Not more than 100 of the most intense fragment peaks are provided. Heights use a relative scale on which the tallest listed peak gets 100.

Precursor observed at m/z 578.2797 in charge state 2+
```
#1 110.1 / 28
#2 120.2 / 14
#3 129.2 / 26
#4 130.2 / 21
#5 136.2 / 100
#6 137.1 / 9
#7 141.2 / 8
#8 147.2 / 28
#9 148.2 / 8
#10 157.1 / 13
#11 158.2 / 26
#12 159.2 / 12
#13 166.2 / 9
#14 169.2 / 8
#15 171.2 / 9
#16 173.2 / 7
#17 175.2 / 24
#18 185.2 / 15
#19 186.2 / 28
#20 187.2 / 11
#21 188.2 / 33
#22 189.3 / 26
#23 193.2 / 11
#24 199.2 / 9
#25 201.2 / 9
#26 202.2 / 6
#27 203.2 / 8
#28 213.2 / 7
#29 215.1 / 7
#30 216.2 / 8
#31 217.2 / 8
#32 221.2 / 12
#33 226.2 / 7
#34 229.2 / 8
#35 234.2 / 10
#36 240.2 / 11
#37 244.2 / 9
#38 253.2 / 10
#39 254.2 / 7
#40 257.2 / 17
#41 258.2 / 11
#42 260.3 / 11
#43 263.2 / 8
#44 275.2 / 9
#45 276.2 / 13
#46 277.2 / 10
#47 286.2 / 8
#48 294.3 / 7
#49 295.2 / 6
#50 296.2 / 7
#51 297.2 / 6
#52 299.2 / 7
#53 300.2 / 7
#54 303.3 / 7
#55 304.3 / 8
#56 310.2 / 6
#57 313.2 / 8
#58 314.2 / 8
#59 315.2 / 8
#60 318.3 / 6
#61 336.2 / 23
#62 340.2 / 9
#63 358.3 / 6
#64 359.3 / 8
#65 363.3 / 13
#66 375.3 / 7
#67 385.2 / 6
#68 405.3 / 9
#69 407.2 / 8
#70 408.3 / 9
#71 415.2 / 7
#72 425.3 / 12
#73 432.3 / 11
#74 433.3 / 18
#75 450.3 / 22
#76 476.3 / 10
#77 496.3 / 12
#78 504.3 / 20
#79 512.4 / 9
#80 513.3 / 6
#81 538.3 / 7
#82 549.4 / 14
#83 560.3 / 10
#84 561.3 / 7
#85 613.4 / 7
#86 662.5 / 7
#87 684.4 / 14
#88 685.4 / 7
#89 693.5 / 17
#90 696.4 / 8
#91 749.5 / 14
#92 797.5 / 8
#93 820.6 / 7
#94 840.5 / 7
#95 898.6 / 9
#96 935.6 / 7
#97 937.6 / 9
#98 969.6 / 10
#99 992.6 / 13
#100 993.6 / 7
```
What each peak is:
m/z 147.2: y1
m/z 276.2: y2
m/z 363.3: y3
m/z 450.3: y4
m/z 549.4: y5
m/z 662.5: y6
m/z 749.5: y7
m/z 375.3: y7²⁺
m/z 820.6: y8
m/z 935.6: y9
m/z 992.6: y10
m/z 221.2: b2
m/z 336.2: b3
m/z 407.2: b4
m/z 129.2: y1-H2O
m/z 432.3: y4-H2O
m/z 433.3: y4-NH3
m/z 203.2: b2-H2O
m/z 318.3: b3-H2O
m/z 476.3: b5-H2O
m/z 193.2: a2
m/z 993.6: y10 isotope
Peptide call: YGDASIVSSEK, probability 99%
Modifications: none; Molecular formula: C49H78N12O20; Monoisotopic mass: 1154.5455 Da; Precursor error: -0.6 ppm; Intensity explained: 24%; Bonds covered: 10 of 10; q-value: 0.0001; Species: Apis mellifera; Neutral mass: 1154.545 Da; Order not shown by the fragments: none

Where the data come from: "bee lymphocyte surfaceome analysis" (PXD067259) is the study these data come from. Source organism: Apis mellifera. Recorded for this sample: material: hemocytes; extract: cell-surface tryptic shaving peptides. The protease used was trypsin. The instrument was Orbitrap Exploris 240, and the fragmentation method was HCD. Fragments were measured at unit resolution, so match them within 0.5 m/z.